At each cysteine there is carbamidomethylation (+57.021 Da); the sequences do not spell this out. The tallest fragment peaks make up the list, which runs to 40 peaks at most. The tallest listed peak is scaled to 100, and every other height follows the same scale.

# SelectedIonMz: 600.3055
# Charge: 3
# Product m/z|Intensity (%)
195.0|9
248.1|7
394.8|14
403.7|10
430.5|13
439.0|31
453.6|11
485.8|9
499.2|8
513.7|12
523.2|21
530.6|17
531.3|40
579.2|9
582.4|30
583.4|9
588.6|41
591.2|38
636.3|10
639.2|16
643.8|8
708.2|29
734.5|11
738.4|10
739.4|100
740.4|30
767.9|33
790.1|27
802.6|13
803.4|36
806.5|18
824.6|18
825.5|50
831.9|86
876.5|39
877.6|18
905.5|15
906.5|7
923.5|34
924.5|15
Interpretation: HGAGAEISTVHPEQYAK[Label:2H(4)]
Confidence in the match: 99%
Modified residues: a SILAC label on K17; Chemical formula: C78H115[2H]4N23O26; Theoretical neutral mass: 1797.8948 Da; Precursor mass error: -0.1 ppm; Share of listed intensity explained: 55%; Bonds covered: 9 of 16; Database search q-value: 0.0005; Source protein: Phosphatidylinositol 5-phosphate 4-kinase type-2 gamma (PIP4K2C, Q8TBX8); Residues: 394-410; Taxon: Homo sapiens; Order taken from the database: G2-A3, G4-E6, S8-V10, Y15-K17
Peaks accounted for:
739.4: y6
876.5: y7
439.0: y7^2
582.4: y10^2
639.2: y11^2
767.9: y14^2
831.9: y16^2
523.2: b6
636.3: b7
923.5: b10
579.2: b12^2
643.8: b13^2
708.2: b14^2
248.1: b3-H2O
403.7: b9-H2O^2
740.4: y6 13C
877.6: y7 13C
924.5: b10 13C

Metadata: The biological source of the sample is Homo sapiens. Proteolytic enzyme: trypsin. For these measurements the instrument was LTQ Orbitrap Elite. Fragments were measured at unit resolution, so match them within 0.5 m/z.